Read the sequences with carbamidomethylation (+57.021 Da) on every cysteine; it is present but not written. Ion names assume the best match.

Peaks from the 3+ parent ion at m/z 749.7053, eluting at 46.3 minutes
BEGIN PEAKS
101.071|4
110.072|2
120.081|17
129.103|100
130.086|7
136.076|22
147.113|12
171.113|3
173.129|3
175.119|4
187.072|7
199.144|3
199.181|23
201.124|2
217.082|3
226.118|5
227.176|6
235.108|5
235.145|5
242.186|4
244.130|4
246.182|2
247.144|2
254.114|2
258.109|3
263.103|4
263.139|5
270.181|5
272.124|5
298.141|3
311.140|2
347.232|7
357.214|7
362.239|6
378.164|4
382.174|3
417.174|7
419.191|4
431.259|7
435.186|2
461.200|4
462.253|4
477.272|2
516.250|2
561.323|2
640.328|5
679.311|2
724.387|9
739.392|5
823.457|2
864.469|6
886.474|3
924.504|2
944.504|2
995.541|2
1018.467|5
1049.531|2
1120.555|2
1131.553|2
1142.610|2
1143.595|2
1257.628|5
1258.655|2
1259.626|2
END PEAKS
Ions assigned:
147.113 → y1 +K
362.239 → y3 +SK
477.272 → y4 +D
640.328 → y5 +Y
739.392 → y6 +V
886.474 → y7 +F
1049.531 → y8 +Y
1120.555 → y9 +A
227.176 → b2 +II
129.103 → y1-H2O
130.086 → y1-NH3
199.181 → a2
258.109 → GEA internal
378.164 → VYD internal
382.174 → AYF internal
101.071 → immonium Q
120.081 → immonium F
136.076 → immonium Y
Candidates: {"IIGEATDNNAQAYFVYDSKK": "90%"}
PTMs: none
Theoretical neutral mass: 2246.0855 Da
Precursor mass error: +3.8 ppm
Matched intensity: 57%
Bonds covered: 9 of 19
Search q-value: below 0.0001
Protein match: Pyruvate:ferredoxin (Flavodoxin) oxidoreductase (HMPREF9195_00206, A0AA87NRN2)
Location: 447-466
Precursor neutral mass: 2246.094 Da
Order not shown by the fragments: G3-Q11, S18-K19

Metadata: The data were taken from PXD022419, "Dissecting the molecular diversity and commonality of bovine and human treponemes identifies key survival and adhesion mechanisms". Sample conditions: material: cell pellet. Enzyme: trypsin. Which instrument? Q Exactive.